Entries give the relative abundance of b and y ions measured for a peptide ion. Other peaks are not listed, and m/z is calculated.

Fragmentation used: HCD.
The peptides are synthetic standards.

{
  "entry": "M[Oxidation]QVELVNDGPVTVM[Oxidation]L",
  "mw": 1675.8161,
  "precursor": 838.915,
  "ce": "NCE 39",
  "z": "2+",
  "ions": [[132.102, 7, "y1"], [276.101, 72, "b2"], [279.137, 100, "y2"], [375.170, 65, "b3"], [378.206, 9, "y3"], [504.212, 41, "b4"], [617.296, 27, "b5"], [716.365, 18, "b6"], [830.408, 3, "b7"], [945.435, 2, "b8"], [1002.456, 13, "b9"]]
}

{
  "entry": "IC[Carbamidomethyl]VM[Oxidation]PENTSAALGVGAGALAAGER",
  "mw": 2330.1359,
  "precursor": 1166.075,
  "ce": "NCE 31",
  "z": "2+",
  "ions": [[175.119, 11, "y1"], [274.122, 48, "b2"], [361.183, 21, "y3"], [373.190, 73, "b3"], [432.220, 19, "y4"], [503.257, 20, "y5"], [520.226, 48, "b4"], [616.341, 12, "y6"], [687.378, 4, "y7"], [744.400, 25, "y8"], [746.321, 5, "b6"], [815.437, 11, "y9"], [860.364, 3, "b7"], [872.458, 85, "y10"], [906.466, 23, "y20²⁺"], [961.412, 5, "b8"], [971.527, 21, "y11"], [979.984, 6, "y21²⁺"], [1028.548, 100, "y12"], [1141.632, 45, "y13"], [1190.518, 6, "b11"], [1212.670, 46, "y14"], [1283.707, 28, "y15"], [1370.739, 40, "y16"], [1471.786, 26, "y17"], [1585.829, 17, "y18"], [1714.872, 4, "y19"], [1811.925, 57, "y20"]]
}

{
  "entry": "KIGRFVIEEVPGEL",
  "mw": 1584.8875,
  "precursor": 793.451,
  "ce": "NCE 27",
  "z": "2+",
  "ions": [[132.102, 1, "y1"], [261.145, 2, "y2"], [318.166, 3, "y3"], [415.219, 100, "y4"], [514.287, 6, "y5"], [536.811, 9, "b9²⁺"], [586.345, 17, "b10²⁺"], [634.872, 3, "b11²⁺"], [663.382, 3, "b12²⁺"], [701.446, 2, "b6"], [727.904, 15, "b13²⁺"], [814.530, 4, "b7"], [943.572, 3, "b8"], [1072.615, 17, "b9"], [1171.683, 91, "b10"], [1325.758, 2, "b12"], [1344.716, 2, "y12"], [1454.800, 1, "b13"], [1457.800, 1, "y13"]]
}